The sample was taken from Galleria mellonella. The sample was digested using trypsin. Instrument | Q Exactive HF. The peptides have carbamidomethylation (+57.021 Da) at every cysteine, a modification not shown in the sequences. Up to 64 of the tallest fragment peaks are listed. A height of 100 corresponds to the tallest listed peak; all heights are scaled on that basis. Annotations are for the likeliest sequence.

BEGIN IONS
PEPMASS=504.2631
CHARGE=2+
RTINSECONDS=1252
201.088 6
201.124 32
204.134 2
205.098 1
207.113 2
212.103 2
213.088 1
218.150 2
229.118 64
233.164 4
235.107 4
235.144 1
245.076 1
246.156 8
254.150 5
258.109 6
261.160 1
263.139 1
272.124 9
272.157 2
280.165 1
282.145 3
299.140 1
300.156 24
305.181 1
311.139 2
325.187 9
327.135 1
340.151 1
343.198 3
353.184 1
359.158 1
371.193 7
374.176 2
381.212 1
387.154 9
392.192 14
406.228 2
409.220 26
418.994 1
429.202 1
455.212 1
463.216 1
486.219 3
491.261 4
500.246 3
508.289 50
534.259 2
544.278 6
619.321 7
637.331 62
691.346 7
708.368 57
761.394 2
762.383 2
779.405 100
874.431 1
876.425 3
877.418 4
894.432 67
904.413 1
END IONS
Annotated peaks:
201.088,AE internal
201.124,a2
207.113,YA-CO internal
229.118,b2
235.107,YA internal
235.144,VY-CO internal
246.156,y2
258.109,DAA internal
263.139,VY internal
272.124,AAE internal
272.157,a3
282.145,b3-H2O
300.156,b3
343.198,a4
353.184,b4-H2O
371.193,b4
387.154,DAAE internal
392.192,y3-NH3
409.220,y3
463.216,AEVY internal
491.261,y4-NH3
508.289,y4
619.321,y5-H2O
637.331,y5
691.346,y6-NH3
708.368,y6
761.394,y7-H2O
762.383,y7-NH3
779.405,y7
876.425,y8-H2O
894.432,y8
Peptide call: LDAAEVYAR, high
Modified residues: none
Precursor mass error: +3.3 ppm
Bond coverage: 7 of 8
Source protein: Apolipophorin isoform X1 (LOC113521068, A0A6J1X726)
Location: 1076-1084
Taxon: Galleria mellonella
Precursor neutral mass: 1006.512 Da
Residues the ladder does not order: A8-R9